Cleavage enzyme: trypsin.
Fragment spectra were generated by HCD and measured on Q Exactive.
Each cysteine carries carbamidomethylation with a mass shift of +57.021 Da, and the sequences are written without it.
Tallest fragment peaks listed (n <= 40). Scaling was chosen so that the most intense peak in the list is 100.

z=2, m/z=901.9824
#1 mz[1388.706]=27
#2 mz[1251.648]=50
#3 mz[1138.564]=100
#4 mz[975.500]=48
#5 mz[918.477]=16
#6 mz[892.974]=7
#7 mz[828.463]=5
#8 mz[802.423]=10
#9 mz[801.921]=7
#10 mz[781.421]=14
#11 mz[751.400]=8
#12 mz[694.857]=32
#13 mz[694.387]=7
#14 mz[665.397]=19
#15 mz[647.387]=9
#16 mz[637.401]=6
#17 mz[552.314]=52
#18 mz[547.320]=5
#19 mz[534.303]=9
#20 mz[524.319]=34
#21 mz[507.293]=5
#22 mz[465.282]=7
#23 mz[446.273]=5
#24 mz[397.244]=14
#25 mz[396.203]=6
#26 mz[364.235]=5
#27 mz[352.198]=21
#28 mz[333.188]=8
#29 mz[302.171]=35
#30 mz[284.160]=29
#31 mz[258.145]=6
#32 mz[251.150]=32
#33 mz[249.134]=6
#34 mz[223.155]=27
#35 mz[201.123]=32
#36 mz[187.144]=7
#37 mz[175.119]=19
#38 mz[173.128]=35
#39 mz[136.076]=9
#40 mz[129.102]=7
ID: TVTLHIYGHSFTLSAR
Match confidence: 99%
Other possibilities: none found
Formula: C82H127N23O23
Calculated monoisotopic mass: 1801.9475 Da
Mass error: +1.5 ppm
Backbone bonds with an ion: 13 of 15
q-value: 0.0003
Matched peaks: y1 +R 175.119, y3 +SA 333.188, y4 +L 446.273, y5 +T 547.320, y6 +F 694.387, y7 +S 781.421, y8 +H 918.477, y9 +G 975.500, y10 +Y 1138.564, y11 +I 1251.648, y12 +H 1388.706, y12^2 694.857, y13^2 +L 751.400, y14^2 +T 801.921, b2 +TV 201.123, b3 +T 302.171, b5 +LH 552.314, b6 +I 665.397, b7 +Y 828.463, b3-18 284.160, b4-18 397.244, b5-18 534.303, b6-18 647.387, a2 173.128, a5 524.319, a6 637.401, prec-18^2 892.974, internal-LH-28 223.155, internal-LH 251.150, internal-TLH 352.198, internal-LHI 364.235, internal-TLHI 465.282, Imm-Y 136.076, y14^2 iso1 802.423